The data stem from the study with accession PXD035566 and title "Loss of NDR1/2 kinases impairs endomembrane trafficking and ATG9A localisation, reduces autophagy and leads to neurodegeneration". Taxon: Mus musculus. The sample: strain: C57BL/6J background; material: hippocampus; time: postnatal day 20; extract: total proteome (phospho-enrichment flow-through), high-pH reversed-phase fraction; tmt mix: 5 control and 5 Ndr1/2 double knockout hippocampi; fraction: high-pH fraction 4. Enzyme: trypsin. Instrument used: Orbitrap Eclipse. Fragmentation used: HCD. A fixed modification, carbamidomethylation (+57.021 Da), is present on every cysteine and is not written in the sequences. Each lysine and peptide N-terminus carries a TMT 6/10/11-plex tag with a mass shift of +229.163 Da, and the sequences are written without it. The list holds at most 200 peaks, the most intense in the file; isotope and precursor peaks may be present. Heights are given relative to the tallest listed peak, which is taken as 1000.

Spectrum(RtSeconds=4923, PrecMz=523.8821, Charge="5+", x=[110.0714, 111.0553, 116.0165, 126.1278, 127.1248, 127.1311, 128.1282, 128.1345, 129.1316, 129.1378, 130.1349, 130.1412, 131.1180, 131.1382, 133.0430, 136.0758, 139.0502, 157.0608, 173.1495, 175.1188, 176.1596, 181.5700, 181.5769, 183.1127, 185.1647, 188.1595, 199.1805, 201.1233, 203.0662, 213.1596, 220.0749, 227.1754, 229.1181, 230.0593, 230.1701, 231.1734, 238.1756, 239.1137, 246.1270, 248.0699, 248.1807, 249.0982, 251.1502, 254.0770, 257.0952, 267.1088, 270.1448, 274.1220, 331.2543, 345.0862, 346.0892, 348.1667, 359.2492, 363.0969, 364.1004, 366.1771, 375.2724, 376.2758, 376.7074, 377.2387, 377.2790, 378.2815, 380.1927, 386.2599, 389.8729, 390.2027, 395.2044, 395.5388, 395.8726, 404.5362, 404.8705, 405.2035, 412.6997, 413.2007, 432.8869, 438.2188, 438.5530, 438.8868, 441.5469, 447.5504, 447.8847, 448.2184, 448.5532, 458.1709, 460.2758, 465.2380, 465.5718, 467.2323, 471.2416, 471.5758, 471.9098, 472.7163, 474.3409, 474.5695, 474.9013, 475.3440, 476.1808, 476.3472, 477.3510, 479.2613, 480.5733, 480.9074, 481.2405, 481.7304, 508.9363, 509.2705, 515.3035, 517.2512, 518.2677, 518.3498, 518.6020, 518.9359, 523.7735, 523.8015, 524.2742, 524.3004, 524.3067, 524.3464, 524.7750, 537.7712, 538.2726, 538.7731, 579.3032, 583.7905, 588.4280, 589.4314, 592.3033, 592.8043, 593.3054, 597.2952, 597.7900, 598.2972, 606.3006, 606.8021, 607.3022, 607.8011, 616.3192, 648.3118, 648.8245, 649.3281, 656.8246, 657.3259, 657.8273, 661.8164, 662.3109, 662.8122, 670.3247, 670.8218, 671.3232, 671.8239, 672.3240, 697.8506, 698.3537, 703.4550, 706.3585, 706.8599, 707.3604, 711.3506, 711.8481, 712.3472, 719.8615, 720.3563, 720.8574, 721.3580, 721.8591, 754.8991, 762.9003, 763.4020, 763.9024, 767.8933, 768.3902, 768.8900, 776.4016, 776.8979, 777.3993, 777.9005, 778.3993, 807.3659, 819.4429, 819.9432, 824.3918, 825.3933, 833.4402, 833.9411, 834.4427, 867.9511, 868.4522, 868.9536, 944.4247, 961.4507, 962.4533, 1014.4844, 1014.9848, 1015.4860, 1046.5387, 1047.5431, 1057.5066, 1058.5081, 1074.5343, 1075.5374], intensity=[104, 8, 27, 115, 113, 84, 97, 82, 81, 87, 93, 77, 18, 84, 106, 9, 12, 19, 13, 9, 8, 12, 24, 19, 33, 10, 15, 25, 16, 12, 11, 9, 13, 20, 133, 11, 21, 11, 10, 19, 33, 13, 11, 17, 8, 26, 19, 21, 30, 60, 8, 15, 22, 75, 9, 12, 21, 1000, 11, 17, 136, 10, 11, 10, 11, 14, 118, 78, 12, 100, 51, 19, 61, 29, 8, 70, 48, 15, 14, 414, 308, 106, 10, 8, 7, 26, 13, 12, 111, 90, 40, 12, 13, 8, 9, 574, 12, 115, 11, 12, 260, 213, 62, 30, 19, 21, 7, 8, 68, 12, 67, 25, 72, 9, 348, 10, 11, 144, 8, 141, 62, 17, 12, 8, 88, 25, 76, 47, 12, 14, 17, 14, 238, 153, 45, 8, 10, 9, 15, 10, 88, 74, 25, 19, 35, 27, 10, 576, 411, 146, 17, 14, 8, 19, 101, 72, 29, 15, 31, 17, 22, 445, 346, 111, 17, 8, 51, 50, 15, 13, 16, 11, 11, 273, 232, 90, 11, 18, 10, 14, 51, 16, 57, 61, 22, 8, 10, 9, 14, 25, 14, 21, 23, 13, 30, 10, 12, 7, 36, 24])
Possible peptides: {"CYRDHLHEVLLCSDLVK": "99%"}
PTMs: only the fixed ones | Mass error: -0.9 ppm | Matched intensity: 79% | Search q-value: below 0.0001 | Neutral mass: 2614.374 Da | Order taken from the database: Y2-D4, C12-S13
Explained peaks: 376.2758 [y1], 475.3440 [y2], 238.1756 [y2++], 588.4280 [y3], 703.4550 [y4], 390.2027 [b1], 824.3918 [b4], 412.6997 [b4++], 961.4507 [b5], 1074.5343 [b6], 537.7712 [b6++], 606.3006 [b7++], 404.5362 [b7+++], 670.8218 [b8++], 447.5504 [b8+++], 720.3563 [b9++], 480.5733 [b9+++], 776.8979 [b10++], 518.2677 [b10+++], 833.4402 [b11++], 1014.4844 [b14++], 359.2492 [y1-NH3], 807.3659 [b4-NH3], 944.4247 [b5-NH3], 472.7163 [b5-NH3++], 1057.5066 [b6-NH3], 597.2952 [b7-H2O++], 597.7900 [b7-NH3++], 661.8164 [b8-H2O++], 662.3109 [b8-NH3++], 711.3506 [b9-H2O++], 711.8481 [b9-NH3++], 767.8933 [b10-H2O++], 768.3902 [b10-NH3++], 1046.5387 [a6], 185.1647 [int. VL-CO], 199.1805 [int. LL-CO], 201.1233 [int. EV-CO], 203.0662 [int. SD], 213.1596 [int. VL], 220.0749 [int. CS-CO], 227.1754 [int. LL], 229.1181 [int. EV], 230.0593 [int. CS-H2O], 239.1137 [int. HE-CO], 246.1270 [int. LC-CO], 248.0699 [int. CS], 249.0982 [int. HE-H2O], 251.1502 [int. HL], 267.1088 [int. HE], 274.1220 [int. LC], 345.0862 [int. CSD-H2O], 363.0969 [int. CSD], 366.1771 [int. DHL], 380.1927 [int. LHE], 476.1808 [int. LCSD], 479.2613 [int. LHEV], 517.2512 [int. HLHE], 110.0714 [imm. H], 133.0430 [imm. C(cam)], 136.0758 [imm. Y], 230.1701 [cleaved tag], 126.1278 [reporter ion], 127.1248 [reporter ion], 127.1311 [reporter ion], 128.1282 [reporter ion], 128.1345 [reporter ion], 129.1316 [reporter ion], 129.1378 [reporter ion], 130.1349 [reporter ion], 130.1412 [reporter ion], 131.1382 [reporter ion], 231.1734 [cleaved tag isotope], 346.0892 [int. CSD-H2O isotope], 364.1004 [int. CSD isotope], 377.2790 [y1 isotope], 378.2815 [y1 2nd isotope], 404.8705 [b7+++ isotope], 405.2035 [b7+++ 2nd isotope], 413.2007 [b4++ isotope], 447.8847 [b8+++ isotope], 448.2184 [b8+++ 2nd isotope], 448.5532 [b8+++ 3rd isotope], 476.3472 [y2 isotope], 477.3510 [y2 2nd isotope], 480.9074 [b9+++ isotope], 481.2405 [b9+++ 2nd isotope], 518.6020 [b10+++ isotope], 518.9359 [b10+++ 2nd isotope], 538.2726 [b6++ isotope], 538.7731 [b6++ 2nd isotope], 589.4314 [y3 isotope], 598.2972 [b7-NH3++ isotope], 606.8021 [b7++ isotope], 607.3022 [b7++ 2nd isotope], 607.8011 [b7++ 3rd isotope], 662.8122 [b8-NH3++ isotope], 671.3232 [b8++ isotope], 671.8239 [b8++ 2nd isotope], 672.3240 [b8++ 3rd isotope], 712.3472 [b9-NH3++ isotope], 720.8574 [b9++ isotope], 721.3580 [b9++ 2nd isotope], 721.8591 [b9++ 3rd isotope], 768.8900 [b10-NH3++ isotope], 777.3993 [b10++ isotope], 777.9005 [b10++ 2nd isotope], 778.3993 [b10++ 3rd isotope], 825.3933 [b4 isotope], 833.9411 [b11++ isotope], 834.4427 [b11++ 2nd isotope], 962.4533 [b5 isotope], 1014.9848 [b14++ isotope], 1015.4860 [b14++ 2nd isotope], 1047.5431 [a6 isotope], 1058.5081 [b6-NH3 isotope], 1075.5374 [b6 isotope]